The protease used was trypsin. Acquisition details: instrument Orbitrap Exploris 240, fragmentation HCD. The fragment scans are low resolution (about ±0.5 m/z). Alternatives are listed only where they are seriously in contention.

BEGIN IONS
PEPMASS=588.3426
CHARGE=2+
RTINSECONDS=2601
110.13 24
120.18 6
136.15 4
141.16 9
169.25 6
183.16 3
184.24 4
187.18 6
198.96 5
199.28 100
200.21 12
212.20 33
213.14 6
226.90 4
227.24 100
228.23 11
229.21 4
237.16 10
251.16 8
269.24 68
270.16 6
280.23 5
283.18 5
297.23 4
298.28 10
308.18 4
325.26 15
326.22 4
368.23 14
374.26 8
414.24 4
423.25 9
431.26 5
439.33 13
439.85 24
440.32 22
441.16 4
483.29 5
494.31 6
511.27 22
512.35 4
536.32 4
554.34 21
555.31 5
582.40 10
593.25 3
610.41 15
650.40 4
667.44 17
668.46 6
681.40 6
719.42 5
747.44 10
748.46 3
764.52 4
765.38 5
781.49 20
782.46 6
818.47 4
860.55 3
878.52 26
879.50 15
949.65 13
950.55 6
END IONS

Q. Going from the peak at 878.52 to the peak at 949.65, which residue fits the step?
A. The match is alanine (A): gap 71.13, residue mass 71.04.

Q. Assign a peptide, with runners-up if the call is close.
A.
#1 LLAPNIDAVHL - 0.99

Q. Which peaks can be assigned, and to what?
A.
227.24  b2
199.28  a2
269.24  y2
878.52  y8
439.85  y8++
110.13  immonium H
554.34  y5
781.49  y7
667.44  y6
879.50  y8 isotope
325.26  y6-H2O++
368.23  y3
949.65  y9
439.33  y4
298.28  b3
251.16  y2-H2O
950.55  y9 isotope
782.46  y7 isotope
668.46  y6 isotope
719.42  b7-H2O
555.31  y5 isotope
280.23  b3-H2O
536.32  y5-H2O
764.52  y7-NH3
860.55  y8-H2O

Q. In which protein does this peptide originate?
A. Chitinase-like protein EN03 isoform X1 (LOC413324, A0A7M7IRR6), residues 237 to 247.

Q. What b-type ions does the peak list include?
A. b2 and b3.

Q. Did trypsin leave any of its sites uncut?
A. No site was missed.

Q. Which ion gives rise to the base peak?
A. The m/z 227.24 peak is b2, meaning the first 2 residues (LL), charge 1+.